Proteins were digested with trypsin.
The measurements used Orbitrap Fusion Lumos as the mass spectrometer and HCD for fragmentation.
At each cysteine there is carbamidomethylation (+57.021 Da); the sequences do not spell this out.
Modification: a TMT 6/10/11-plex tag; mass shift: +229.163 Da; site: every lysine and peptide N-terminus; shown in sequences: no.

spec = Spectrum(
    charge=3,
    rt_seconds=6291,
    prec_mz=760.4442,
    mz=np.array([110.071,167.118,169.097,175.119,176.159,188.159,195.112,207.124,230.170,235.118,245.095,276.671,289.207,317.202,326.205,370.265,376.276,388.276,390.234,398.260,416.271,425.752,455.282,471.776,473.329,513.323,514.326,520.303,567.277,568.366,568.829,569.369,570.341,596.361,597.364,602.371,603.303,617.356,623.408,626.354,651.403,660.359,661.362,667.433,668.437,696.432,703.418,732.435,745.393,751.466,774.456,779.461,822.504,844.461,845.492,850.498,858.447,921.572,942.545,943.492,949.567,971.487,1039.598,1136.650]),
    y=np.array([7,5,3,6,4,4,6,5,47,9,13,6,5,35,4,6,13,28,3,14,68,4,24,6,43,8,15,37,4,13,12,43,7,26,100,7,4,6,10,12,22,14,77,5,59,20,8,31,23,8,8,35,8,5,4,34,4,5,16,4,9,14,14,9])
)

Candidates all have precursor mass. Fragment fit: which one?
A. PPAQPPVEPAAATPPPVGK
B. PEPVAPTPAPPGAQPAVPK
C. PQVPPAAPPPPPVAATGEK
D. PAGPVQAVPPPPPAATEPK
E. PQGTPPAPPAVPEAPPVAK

The answer is PAGPVQAVPPPPPAATEPK, option D.

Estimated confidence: 99%
Fragment matches:
* 230.170 = tag ion
* 370.265 = a2
* 376.276 = y1
* 398.260 = b2
* 455.282 = b3
* 471.776 = y7(2+)
* 473.329 = y2
* 520.303 = y8(2+)
* 567.277 = int. PPAATE
* 568.829 = y9(2+)
* 602.371 = y3
* 617.356 = y10(2+)
* 623.408 = a5
* 651.403 = b5
* 703.418 = y4
* 751.466 = a6
* 774.456 = y5
* 779.461 = b6
* 822.504 = a7
* 845.492 = y6
* 850.498 = b7
* 921.572 = a8
* 942.545 = y7
* 949.567 = b8
* 1039.598 = y8
* 1136.650 = y9